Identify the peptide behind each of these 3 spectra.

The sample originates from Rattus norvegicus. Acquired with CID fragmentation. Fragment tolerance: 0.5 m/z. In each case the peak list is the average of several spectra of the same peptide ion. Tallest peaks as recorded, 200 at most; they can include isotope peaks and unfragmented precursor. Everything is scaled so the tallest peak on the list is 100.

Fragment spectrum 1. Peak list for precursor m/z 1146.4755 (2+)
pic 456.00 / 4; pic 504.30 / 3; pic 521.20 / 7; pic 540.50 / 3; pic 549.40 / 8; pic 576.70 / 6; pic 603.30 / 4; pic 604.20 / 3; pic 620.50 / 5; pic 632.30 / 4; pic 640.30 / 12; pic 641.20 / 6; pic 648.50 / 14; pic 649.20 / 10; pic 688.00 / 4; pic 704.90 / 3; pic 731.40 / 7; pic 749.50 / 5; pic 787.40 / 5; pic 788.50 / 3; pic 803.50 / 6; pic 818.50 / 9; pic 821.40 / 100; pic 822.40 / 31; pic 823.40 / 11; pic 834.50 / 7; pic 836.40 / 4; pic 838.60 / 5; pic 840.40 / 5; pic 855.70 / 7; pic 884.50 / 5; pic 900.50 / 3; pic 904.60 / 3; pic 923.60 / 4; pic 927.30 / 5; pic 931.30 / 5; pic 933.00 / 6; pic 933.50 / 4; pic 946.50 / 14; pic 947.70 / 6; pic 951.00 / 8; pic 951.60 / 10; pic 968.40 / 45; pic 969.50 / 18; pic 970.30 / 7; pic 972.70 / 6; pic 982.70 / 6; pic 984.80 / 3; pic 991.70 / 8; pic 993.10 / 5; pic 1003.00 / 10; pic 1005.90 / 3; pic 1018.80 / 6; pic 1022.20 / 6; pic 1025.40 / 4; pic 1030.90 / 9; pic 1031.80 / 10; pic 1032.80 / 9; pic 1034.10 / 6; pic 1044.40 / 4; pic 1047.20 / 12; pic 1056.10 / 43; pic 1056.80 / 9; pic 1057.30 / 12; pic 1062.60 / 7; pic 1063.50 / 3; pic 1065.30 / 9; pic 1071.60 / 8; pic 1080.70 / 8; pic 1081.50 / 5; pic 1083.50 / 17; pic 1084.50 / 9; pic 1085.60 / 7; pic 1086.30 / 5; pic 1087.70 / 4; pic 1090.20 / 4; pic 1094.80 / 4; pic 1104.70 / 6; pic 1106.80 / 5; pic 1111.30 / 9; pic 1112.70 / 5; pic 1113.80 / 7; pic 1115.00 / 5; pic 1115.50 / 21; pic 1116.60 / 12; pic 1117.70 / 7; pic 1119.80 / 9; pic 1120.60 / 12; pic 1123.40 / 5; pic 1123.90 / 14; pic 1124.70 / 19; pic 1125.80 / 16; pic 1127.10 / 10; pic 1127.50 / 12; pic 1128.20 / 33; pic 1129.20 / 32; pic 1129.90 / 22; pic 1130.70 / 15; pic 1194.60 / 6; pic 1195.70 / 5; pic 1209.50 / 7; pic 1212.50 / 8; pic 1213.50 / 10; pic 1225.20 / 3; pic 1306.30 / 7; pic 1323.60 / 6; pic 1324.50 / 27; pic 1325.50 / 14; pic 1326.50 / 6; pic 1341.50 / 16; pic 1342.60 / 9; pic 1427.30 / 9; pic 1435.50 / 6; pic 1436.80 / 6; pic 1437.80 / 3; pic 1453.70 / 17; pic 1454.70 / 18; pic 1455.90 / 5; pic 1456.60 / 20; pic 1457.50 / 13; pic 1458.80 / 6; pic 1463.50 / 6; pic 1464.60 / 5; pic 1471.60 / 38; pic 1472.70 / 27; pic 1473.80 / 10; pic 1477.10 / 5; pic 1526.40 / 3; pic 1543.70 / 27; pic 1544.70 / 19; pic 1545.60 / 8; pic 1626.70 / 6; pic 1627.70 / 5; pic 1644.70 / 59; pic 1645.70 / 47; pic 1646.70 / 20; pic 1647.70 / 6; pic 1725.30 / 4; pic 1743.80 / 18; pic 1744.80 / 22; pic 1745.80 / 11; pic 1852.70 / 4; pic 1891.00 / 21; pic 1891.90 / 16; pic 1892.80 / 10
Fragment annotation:
821.40 → y6
968.40 → y7
1083.50 → y8
1212.50 → y9
1341.50 → y10
1456.60 → y11
1543.70 → y12
1644.70 → y13
1743.80 → y14
1891.00 → y15
1030.90 → y17(2+)
1111.30 → y18(2+)
549.40 → b5
648.50 → b6
749.50 → b7
836.40 → b8
951.60 → b9
1080.70 → b10
1209.50 → b11
1324.50 → b12
1471.60 → b13
1852.70 → b16
1056.10 → b18(2+)
1194.60 → y9-H2O
1323.60 → y10-H2O
1626.70 → y13-H2O
731.40 → b7-H2O
818.50 → b8-H2O
933.50 → b9-H2O
1062.60 → b10-H2O
1453.70 → b13-H2O
620.50 → a6
822.40 → y6+i
969.50 → y7+i
1063.50 → b10-H2O+i
1081.50 → b10+i
1084.50 → y8+i
1195.70 → y9-H2O+i
1325.50 → b12+i
1342.60 → y10+i
1457.50 → y11+i
1472.70 → b13+i
1544.70 → y12+i
1627.70 → y13-H2O+i
1645.70 → y13+i
1744.80 → y14+i
1891.90 → y15+i
Peptide: AC(cam)GLFVTSDEEDFPFHEEY (prob. 0.99)
Organism: Rattus norvegicus

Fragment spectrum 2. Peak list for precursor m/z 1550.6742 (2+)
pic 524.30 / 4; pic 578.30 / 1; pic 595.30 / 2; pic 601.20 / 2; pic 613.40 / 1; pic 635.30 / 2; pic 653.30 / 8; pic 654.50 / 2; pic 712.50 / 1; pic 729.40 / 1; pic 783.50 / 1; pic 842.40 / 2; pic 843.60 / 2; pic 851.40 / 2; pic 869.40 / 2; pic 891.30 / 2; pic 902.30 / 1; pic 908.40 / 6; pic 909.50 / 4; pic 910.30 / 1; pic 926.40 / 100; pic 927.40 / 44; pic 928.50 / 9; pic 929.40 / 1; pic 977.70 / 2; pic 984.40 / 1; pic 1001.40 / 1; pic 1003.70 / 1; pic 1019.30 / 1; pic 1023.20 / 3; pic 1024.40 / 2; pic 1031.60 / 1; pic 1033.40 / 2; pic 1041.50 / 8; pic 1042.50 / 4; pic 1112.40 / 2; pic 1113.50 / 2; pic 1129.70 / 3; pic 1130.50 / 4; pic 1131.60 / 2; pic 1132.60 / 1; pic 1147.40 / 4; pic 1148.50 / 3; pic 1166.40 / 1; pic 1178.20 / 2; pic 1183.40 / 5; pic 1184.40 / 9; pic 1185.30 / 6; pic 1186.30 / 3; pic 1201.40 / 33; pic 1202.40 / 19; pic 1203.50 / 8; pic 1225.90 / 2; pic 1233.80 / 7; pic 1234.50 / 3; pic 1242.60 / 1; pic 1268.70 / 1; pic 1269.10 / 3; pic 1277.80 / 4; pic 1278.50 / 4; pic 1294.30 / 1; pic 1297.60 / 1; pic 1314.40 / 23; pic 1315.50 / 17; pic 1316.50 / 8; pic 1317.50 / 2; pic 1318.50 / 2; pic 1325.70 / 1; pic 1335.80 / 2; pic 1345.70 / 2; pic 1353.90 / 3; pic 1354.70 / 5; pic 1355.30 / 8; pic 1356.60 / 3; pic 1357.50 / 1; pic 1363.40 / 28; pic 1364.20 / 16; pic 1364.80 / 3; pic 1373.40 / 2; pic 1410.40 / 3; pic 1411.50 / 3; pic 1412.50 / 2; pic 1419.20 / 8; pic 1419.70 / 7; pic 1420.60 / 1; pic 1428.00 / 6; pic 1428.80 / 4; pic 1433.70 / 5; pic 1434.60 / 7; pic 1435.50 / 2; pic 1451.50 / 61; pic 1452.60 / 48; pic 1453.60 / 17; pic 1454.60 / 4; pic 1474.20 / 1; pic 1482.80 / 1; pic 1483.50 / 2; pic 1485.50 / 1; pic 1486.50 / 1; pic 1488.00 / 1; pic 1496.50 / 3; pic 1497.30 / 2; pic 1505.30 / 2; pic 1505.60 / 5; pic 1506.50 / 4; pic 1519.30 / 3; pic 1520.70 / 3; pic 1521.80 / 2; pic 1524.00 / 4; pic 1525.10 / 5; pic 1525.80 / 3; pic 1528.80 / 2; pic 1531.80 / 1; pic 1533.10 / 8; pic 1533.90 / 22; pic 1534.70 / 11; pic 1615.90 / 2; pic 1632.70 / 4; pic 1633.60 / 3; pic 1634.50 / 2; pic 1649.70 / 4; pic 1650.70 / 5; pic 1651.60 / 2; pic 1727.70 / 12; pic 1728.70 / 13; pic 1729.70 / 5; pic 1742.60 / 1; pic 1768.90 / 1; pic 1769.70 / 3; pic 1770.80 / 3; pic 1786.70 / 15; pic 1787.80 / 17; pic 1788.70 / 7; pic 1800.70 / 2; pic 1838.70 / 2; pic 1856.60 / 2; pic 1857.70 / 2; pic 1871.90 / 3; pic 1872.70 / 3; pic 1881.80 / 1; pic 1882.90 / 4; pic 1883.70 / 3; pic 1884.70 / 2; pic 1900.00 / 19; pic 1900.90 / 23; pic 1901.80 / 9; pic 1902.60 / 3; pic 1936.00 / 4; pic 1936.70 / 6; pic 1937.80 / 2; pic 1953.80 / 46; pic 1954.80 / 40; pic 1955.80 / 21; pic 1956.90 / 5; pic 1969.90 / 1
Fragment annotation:
524.30 → y4
653.30 → y5
869.40 → y7
926.40 → y8
1201.40 → y10
1314.40 → y11
1451.50 → y12
1727.70 → y14
1953.80 → y16
1363.40 → y23(2+)
1147.40 → b10
1649.70 → b14
1786.70 → b15
1900.00 → b16
908.40 → y8-H2O
1183.40 → y10-H2O
1184.40 → y10-NH3
1434.60 → y12-NH3
1936.70 → y16-NH3
601.20 → b6-NH3
842.40 → b8-NH3
1130.50 → b10-NH3
1356.60 → b12-NH3
1632.70 → b14-NH3
1769.70 → b15-NH3
1882.90 → b16-NH3
1345.70 → a12
1871.90 → a16
843.60 → b8-NH3+i
909.50 → y8-H2O+i
927.40 → y8+i
1131.60 → b10-NH3+i
1148.50 → b10+i
1185.30 → y10-NH3+i
1202.40 → y10+i
1315.50 → y11+i
1357.50 → b12-NH3+i
1435.50 → y12-NH3+i
1452.60 → y12+i
1633.60 → b14-NH3+i
1650.70 → b14+i
1728.70 → y14+i
1770.80 → b15-NH3+i
1787.80 → b15+i
1900.90 → b16+i
1937.80 → y16-NH3+i
1954.80 → y16+i
Peptide: FVEGNAQLC(cam)QPEYIHIC(cam)DGSEEEYGR (prob. 0.99)
Organism: Rattus norvegicus

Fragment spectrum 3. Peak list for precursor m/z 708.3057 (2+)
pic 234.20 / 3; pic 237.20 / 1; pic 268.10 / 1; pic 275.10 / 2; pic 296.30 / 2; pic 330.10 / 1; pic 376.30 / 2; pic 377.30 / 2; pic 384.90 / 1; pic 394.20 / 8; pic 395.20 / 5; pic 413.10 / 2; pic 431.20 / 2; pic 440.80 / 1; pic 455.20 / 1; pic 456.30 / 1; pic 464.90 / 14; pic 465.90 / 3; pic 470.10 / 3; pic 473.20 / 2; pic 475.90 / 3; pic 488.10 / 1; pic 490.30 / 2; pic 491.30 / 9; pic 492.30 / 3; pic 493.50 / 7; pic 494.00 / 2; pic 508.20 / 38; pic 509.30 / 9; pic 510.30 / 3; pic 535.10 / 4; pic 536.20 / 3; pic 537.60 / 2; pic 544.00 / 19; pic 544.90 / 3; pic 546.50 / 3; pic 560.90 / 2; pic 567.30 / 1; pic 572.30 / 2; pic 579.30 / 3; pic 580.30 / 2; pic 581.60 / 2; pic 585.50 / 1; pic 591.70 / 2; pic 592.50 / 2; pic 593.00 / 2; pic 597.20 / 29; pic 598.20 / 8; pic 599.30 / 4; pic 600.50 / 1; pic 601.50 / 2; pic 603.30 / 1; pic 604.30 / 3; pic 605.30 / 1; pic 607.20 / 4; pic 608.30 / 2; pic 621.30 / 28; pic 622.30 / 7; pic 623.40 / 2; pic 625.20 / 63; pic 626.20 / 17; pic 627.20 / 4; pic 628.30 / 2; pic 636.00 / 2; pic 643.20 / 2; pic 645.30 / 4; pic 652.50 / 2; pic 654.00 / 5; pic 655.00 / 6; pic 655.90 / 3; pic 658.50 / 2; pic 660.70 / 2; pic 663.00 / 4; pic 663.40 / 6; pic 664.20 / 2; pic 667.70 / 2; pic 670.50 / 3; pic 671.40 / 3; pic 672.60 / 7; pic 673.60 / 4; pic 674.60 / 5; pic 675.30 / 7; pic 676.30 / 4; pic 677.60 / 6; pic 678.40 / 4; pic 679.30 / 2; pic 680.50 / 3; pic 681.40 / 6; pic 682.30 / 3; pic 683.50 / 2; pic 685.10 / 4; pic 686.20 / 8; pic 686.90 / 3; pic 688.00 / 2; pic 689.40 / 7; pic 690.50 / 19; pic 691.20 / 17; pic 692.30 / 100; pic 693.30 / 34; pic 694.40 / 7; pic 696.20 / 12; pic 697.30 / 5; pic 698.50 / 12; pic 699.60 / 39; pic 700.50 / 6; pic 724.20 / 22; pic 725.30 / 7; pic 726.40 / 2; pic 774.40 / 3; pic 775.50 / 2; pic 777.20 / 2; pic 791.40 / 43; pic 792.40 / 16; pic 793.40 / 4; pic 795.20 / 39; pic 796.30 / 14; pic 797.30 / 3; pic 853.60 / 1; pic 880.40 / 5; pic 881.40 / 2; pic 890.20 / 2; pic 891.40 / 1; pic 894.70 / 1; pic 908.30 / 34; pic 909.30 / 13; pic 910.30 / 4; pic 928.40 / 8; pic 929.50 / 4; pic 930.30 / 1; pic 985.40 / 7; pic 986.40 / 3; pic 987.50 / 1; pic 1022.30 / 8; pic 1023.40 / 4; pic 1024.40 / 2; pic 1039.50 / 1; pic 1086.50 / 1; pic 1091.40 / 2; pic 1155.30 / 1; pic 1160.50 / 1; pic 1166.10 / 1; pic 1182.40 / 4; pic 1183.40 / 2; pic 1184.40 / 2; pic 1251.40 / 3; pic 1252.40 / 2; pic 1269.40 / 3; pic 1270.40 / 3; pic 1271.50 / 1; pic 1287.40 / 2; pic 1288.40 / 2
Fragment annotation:
234.20 → y2
394.20 → y3
508.20 → y4
621.30 → y5
692.30 → y6
791.40 → y7
928.40 → y8
464.90 → y8(2+)
985.40 → y9
544.00 → y10(2+)
431.20 → b4
625.20 → b6
724.20 → b7
795.20 → b8
908.30 → b9
1022.30 → b10
1182.40 → b11
1269.40 → b12
675.30 → y6-NH3
413.10 → b4-H2O
470.10 → b5-H2O
607.20 → b6-H2O
1251.40 → b12-H2O
597.20 → a6
696.20 → a7
699.60 → precursor-H2O(2+)
509.30 → y4+i
622.30 → y5+i
626.20 → b6+i
693.30 → y6+i
725.30 → b7+i
792.40 → y7+i
796.30 → b8+i
909.30 → b9+i
929.50 → y8+i
986.40 → y9+i
1023.40 → b10+i
1183.40 → b11+i
1270.40 → b12+i
Peptide: C(pyrocam)GETGHVAINC(cam)SK (prob. 0.99)
Organism: Rattus norvegicus